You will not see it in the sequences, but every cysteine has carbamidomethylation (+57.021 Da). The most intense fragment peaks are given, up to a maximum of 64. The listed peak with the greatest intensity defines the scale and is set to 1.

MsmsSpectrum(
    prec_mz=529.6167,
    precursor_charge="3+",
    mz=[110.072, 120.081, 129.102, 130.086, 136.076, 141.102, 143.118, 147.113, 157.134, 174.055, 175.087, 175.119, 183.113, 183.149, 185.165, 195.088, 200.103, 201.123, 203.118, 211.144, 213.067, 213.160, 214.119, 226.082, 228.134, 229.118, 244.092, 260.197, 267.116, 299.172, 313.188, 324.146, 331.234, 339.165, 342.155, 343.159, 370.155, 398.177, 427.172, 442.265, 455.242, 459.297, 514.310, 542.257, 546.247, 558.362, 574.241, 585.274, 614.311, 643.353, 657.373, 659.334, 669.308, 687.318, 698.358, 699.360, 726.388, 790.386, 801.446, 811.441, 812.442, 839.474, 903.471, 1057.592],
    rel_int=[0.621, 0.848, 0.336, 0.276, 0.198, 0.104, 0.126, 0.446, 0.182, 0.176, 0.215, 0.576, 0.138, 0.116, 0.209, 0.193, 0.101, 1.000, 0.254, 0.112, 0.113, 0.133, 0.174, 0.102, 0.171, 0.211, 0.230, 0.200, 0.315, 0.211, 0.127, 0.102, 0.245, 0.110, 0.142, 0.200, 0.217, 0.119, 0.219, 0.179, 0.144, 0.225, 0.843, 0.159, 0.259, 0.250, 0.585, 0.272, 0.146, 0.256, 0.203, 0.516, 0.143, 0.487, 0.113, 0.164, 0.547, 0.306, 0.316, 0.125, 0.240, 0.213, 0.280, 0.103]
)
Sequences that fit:
1. TMHGFIVNEVQAIK 99%
Modified residues: none
Elemental formula: C71H115N19O20S
Share of listed intensity explained: 36%
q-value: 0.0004
Measured neutral mass: 1585.828 Da
Residues whose order the peaks leave open: T1-H3, I6-V7, N8-E9
Identified fragments:
ion	m/z
Imm-F	120.081
Imm-H	110.072
b5	574.241
y1	147.113
y1-H2O	129.102
y7	801.446
y1-NH3	130.086
a5	546.247
y5	558.362
y3	331.234
y4	459.297
b4	427.172
b3	370.155
VQA internal	299.172
y2	260.197
VNE internal	343.159
y4-NH3	442.265
HGFI internal	455.242
a3	342.155
QAI internal	313.188

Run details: The study's record names Spodoptera frugiperda and Trichoplusia ni. Protein cleavage by trypsin. These are deconvoluted peaks, so an ion of higher charge, the precursor included, can appear at its 1+ m/z.